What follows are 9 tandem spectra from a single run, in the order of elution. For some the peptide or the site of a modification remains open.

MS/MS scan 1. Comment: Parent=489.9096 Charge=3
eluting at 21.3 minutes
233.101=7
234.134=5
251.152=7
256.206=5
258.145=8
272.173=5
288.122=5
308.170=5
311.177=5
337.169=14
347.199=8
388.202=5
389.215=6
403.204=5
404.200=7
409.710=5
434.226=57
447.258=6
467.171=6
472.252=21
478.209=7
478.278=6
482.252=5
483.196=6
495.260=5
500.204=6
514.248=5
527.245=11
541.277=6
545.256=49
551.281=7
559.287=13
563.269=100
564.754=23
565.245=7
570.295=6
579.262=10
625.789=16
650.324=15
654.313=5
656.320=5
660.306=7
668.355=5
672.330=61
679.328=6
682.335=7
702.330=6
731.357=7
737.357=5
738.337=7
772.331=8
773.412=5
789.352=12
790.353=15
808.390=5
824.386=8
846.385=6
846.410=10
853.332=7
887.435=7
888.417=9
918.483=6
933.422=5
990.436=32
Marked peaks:
251.152  internal-IH
258.145  y2-H2O+
288.122  internal-ESA
308.170  internal-IHG
347.199  y3+
434.226  y4+
478.278  b4+
545.256  y5-H2O+
563.269  y5+
731.357  y7+
737.357  b7+
789.352  b8-NH3+
846.385  y8+
887.435  b9-H2O+
888.417  b9-NH3+
933.422  y9+
990.436  y10+
Assignment: NIIHGSDS[Dehydrated]VESAEK
Estimated probability: 0.70
Lower-ranked matches: NIIHGSDSVE[Dehydrated]SAEK (confidence 0.10); other (confidence 0.20)
Species: Homo sapiens

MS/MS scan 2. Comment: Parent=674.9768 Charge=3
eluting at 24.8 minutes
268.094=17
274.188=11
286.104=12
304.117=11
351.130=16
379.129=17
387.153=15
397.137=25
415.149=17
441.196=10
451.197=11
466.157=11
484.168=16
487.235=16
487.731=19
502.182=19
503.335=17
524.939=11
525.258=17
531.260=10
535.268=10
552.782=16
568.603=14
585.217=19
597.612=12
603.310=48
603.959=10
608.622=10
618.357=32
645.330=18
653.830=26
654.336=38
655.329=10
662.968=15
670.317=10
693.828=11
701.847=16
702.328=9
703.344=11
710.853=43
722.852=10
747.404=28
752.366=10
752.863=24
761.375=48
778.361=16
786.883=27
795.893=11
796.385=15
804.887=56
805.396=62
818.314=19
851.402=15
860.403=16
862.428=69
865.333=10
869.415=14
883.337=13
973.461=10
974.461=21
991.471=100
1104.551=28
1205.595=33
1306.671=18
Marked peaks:
268.094  b3-H2O+
274.188  y2+
286.104  b3+
304.117  internal-SSE
387.153  a4+
397.137  b4-H2O+
415.149  b4+
484.168  b5-H2O+
487.235  y8-H2O++
487.731  y8-NH3++
502.182  b5+
503.335  y4+
552.782  y9++
585.217  b6-H2O+
603.310  y10++
618.357  y5+
653.830  y11++
654.336  y11++ 13C
701.847  y12-H2O++
702.328  y12-NH3++
710.853  y12++
747.404  y6+
752.366  y13-H2O++
752.863  y13-NH3++
761.375  y13++
795.893  y14-H2O++
796.385  y14-NH3++
804.887  y14++
818.314  b8+
860.403  y15-H2O++
862.428  y7+
869.415  y15++
973.461  y8-H2O+
974.461  y8-NH3+
991.471  y8+
1104.551  y9+
1205.595  y10+
1306.671  y11+
Assignment: [Glu->pyro-Glu]-ESSESTNTTIEDEDTKVR
Estimated probability: 0.70
Lower-ranked matches: other (confidence 0.30)

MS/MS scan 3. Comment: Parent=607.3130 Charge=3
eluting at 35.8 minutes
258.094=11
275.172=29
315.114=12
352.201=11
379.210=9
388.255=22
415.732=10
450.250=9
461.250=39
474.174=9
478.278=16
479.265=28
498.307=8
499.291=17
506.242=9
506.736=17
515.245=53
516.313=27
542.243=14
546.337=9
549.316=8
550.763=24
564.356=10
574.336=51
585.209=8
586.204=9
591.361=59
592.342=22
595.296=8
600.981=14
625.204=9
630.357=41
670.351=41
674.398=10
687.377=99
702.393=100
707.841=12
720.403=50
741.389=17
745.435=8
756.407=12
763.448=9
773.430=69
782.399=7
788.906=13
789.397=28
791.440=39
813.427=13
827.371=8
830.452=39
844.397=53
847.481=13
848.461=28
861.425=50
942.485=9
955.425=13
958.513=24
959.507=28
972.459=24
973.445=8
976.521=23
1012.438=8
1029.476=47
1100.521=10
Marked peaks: no ion series assigned
Assignment: none found

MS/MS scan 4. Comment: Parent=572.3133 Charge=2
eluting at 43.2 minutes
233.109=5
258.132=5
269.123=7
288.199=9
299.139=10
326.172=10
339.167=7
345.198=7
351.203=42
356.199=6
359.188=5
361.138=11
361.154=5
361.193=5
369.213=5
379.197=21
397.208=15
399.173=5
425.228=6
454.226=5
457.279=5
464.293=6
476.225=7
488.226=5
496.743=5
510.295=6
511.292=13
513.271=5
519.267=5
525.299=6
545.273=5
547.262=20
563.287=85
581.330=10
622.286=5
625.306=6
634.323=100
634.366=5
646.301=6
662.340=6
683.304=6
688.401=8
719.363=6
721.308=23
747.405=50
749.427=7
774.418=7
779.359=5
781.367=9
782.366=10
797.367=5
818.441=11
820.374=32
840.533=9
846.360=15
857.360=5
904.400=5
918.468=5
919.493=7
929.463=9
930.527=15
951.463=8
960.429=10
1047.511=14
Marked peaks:
326.172  b3+
361.193  y3-H2O+
369.213  a4+
379.197  y3+
397.208  b4+
510.295  b5+
545.273  y5-H2O+
563.287  y5+
581.330  b6+
634.323  y6+
747.405  y7+
818.441  y8+
919.493  y9+
Assignment: [Glu->pyro-Glu]-EITALAPSTMK
Estimated probability: 0.70
Lower-ranked matches: other (confidence 0.30)

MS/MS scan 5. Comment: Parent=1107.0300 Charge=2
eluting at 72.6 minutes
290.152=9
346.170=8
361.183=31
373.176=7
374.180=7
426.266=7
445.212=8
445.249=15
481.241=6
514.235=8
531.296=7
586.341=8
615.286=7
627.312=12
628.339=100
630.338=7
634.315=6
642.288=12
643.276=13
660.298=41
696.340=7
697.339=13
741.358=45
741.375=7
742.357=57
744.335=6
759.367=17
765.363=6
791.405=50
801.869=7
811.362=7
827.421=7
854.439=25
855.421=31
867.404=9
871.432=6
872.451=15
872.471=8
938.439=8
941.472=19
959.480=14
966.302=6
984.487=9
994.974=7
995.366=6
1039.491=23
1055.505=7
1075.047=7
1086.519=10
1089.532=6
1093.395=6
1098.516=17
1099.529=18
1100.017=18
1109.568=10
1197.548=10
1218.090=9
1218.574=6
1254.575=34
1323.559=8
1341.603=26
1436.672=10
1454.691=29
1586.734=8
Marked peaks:
290.152  y2+
346.170  a3+
361.183  y3+
445.212  b4+
531.296  y5+
628.339  y6+
642.288  b6-H2O+
643.276  b6-NH3+
660.298  b6+
741.358  b7-H2O+
759.367  b7+
791.405  y7+
854.439  b8-H2O+
855.421  b8-NH3+
872.451  b8+
938.439  y8+
941.472  b9-H2O+
959.480  b9+
1039.491  y9+
1055.505  b11-H2O+
1098.516  precursor-NH3++
1197.548  y11+
1254.575  y12+
1341.603  y13+
1436.672  y14-H2O+
1454.691  y14+
Assignment: D[Dehydrated]LYANTVLSGGTTM[Oxidation]YPGIADR
Estimated probability: 0.60
Lower-ranked matches: DLYANT[Dehydrated]VLSGGTTM[Oxidation]YPGIADR (confidence 0.25); other (confidence 0.15)

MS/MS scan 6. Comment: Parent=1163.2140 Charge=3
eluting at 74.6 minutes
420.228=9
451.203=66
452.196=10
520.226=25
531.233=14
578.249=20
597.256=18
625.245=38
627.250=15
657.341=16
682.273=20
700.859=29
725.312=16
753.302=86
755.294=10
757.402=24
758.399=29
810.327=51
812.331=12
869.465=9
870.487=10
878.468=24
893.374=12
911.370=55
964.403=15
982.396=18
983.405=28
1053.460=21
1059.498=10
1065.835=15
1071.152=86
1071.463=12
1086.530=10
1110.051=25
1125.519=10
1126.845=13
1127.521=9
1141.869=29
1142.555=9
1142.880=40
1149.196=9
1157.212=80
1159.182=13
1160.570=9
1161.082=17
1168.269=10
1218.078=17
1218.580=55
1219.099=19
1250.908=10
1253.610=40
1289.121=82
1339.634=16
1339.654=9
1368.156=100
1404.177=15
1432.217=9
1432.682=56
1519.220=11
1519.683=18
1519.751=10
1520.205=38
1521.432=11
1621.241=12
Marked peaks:
420.228  y4+
451.203  b3+
597.256  a4+
625.245  b4+
657.341  y12++
682.273  b5+
700.859  y13++
725.312  a6+
753.302  b6+
757.402  y7+
810.327  b7+
869.465  y16-NH3++
870.487  y8+
893.374  b8-H2O+
911.370  b8+
964.403  b9-H2O+
982.396  b9+
1053.460  b10+
1110.051  y20++
1125.519  y31+++
1141.869  precursor-CH4SO+++
1157.212  precursor-H2O+++
1160.570  y21++
1161.082  y21++ 13C
1218.078  y22++
1253.610  y23++
1289.121  y24++
1339.654  y25++
1368.156  y26++
1432.217  y28++
1519.220  y29++
Assignment: IYC[Propionamide]C[Propionamide]GAGTAADTDM[Oxidation]TTQLISSNLELHSLSTGR
Estimated probability: 0.90
PTMs: propionamide on C3, propionamide on C4 and oxidation on M14; Chemical formula: C143H235N41O54S3; Intensity explained: 58%; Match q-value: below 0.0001; Species: Homo sapiens; Order taken from the database: Y2-C3, D13-I19, S21-E24, H26-L28, S29-R32

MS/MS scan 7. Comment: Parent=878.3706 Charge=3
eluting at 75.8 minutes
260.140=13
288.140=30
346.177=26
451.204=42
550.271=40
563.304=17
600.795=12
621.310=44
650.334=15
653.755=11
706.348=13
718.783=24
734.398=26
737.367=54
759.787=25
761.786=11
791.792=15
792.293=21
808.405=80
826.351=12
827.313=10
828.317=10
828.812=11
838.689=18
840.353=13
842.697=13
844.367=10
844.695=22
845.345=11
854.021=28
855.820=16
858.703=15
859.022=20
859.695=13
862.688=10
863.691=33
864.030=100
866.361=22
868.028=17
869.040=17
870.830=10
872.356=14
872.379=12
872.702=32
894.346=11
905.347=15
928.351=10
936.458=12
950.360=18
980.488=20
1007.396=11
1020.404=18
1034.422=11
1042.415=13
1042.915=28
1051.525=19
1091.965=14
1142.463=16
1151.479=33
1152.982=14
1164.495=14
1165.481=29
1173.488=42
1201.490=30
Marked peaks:
260.140  a2+
288.140  b2+
451.204  b3+
550.271  b4+
563.304  y5+
621.310  b5+
650.334  y6+
734.398  b6+
737.367  y7+
808.405  y8+
872.356  precursor-H2O+++
872.702  precursor-NH3+++
950.360  y17++
980.488  y10+
1042.415  y19++
1042.915  y19++ 13C
1051.525  y11+
1091.965  y20++
1164.495  y21-H2O++
1173.488  y21++
Assignment: LC[Propionamide]YVALDFEQEM[Oxidation]ATAASSSSLEK, carrying an iron(III) ion in place of three protons (+52.911 Da) at an undetermined site
Estimated probability: 0.90

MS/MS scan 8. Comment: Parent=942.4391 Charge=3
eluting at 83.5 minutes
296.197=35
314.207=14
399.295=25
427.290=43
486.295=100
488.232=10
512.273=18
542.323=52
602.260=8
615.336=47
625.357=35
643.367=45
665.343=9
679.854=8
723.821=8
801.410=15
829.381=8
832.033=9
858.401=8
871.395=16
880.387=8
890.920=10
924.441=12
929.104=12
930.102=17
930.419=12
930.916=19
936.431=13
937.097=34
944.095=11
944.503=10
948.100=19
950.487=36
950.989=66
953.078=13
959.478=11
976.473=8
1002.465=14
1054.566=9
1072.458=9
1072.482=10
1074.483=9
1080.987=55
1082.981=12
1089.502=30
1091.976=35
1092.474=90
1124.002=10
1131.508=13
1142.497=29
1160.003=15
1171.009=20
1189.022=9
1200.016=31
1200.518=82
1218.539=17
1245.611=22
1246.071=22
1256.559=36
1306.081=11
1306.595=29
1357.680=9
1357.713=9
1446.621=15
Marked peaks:
296.197  b3-H2O+
314.207  b3+
399.295  a4+
427.290  b4+
486.295  y4+
488.232  y7++
542.323  b5+
615.336  y5+
625.357  b6-H2O+
643.367  b6+
723.821  y11++
801.410  y6+
936.431  precursor-H2O+++
944.503  b9+
1072.482  y8-NH3+
1082.981  y18-H2O++
1089.502  y8+
1091.976  y18++
1092.474  y18++ 13C
1142.497  y19++
1200.016  y20++
1200.518  y9-H2O+
1218.539  y9+
1256.559  y21++
1306.081  y22++
1446.621  y11+
Assignment: LTVIDTPGFGDQINNENC[Propionamide]WEPIEK plus a sodium ion in place of a proton (+21.982 Da), site not determined
Estimated probability: 0.90
Species: Homo sapiens

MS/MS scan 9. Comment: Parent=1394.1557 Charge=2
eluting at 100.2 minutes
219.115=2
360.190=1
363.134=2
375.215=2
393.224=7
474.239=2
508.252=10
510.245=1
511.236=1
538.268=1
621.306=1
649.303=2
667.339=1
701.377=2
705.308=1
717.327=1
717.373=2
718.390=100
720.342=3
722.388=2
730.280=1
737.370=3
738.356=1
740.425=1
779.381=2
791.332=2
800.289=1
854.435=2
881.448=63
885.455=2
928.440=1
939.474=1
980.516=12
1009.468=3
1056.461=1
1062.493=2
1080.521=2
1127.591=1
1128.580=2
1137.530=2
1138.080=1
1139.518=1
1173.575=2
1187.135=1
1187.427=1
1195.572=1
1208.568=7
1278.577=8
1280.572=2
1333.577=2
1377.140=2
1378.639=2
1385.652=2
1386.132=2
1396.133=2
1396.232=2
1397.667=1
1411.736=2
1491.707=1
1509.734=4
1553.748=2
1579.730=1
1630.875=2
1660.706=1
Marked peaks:
360.190  internal-VYP
375.215  y3-H2O+
393.224  y3+
508.252  y4+
649.303  b6-NH3+
718.390  y6+
720.342  b7-NH3+
737.370  b7+
881.448  y7+
980.516  y8+
1009.468  b11+
1062.493  b12-H2O+
1080.521  b12+
1127.591  y9+
1137.530  b13+
1208.568  b14+
1278.577  y10+
1378.639  b16-H2O+
1385.652  precursor-NH3++
1491.707  b17-H2O+
1509.734  b17+
1579.730  y13+
1660.706  b18+
Assignment: YFAGNLASGGAAGATSLC[Trioxidation]FVYPLDFAR
Estimated probability: 0.40
Lower-ranked matches: other (confidence 0.60)

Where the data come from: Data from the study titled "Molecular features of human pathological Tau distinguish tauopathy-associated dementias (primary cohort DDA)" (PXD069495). Biological source: Homo sapiens. The sample: material: cerebral cortex; clinical group: chronic traumatic encephalopathy; extract: sarkosyl-insoluble fraction. Peptides were produced with trypsin as the protease. Which instrument? timsTOF Pro.